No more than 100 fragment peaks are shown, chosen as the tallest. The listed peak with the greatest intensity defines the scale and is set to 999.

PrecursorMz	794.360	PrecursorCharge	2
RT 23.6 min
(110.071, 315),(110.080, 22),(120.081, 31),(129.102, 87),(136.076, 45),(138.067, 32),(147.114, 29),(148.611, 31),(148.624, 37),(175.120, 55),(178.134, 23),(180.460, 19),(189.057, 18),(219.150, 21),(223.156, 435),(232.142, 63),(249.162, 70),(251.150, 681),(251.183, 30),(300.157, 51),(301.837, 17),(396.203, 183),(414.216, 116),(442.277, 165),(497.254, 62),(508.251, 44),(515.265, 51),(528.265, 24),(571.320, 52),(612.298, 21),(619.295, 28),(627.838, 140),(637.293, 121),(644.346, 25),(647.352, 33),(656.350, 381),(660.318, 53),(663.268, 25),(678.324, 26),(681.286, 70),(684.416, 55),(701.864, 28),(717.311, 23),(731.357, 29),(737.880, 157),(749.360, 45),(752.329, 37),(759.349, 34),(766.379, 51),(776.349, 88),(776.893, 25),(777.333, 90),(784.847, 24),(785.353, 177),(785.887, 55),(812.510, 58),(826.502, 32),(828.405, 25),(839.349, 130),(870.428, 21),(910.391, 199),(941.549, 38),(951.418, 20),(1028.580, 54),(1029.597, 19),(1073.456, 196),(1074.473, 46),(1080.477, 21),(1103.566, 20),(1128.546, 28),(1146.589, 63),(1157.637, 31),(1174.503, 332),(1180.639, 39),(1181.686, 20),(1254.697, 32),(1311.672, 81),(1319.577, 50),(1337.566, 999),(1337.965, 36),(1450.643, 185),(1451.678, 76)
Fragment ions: 1337.57: y11, 251.15: b2, 223.16: a2, 1174.50: y10, 110.07: H immonium, 910.39: y8, 1073.46: y9, 1450.64: y12, 396.20: b3-H2O, 785.35: p-H2O^2, 839.35: y7, 637.29: y5, 414.22: b3, 232.14: y2, 497.25: b4-H2O, 175.12: y1, 660.32: b5-H2O, 515.27: b4, 1319.58: y11-H2O, 136.08: Y immonium, 749.36: b6, 508.25: y4, 752.33: y6, 120.08: F immonium, 731.36: b6-H2O, 619.30: y5-H2O, 678.32: b5, 717.31: y12-NH3^2, 1080.48: b9, 951.42: b8
Peptide call: HLYTYASDEFEGR, 0.99
Calculated mass: 1586.7001 Da | Bond coverage: 11 of 12 | From protein: Peptidase M28 (Celly_3141, F0RE03) | Measured neutral mass: 1586.705 Da | Order not shown by the fragments: F10-E11

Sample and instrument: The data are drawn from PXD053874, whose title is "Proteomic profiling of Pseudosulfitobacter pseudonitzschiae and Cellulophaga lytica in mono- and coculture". Organisms in this study: Cellulophaga lytica and Pseudosulfitobacter pseudonitzschiae. Experimental condition: material: cells from agar colonies; medium: RMAR agar (1.2% agar). Proteolytic enzyme: trypsin. Setup: Orbitrap Exploris 480, HCD.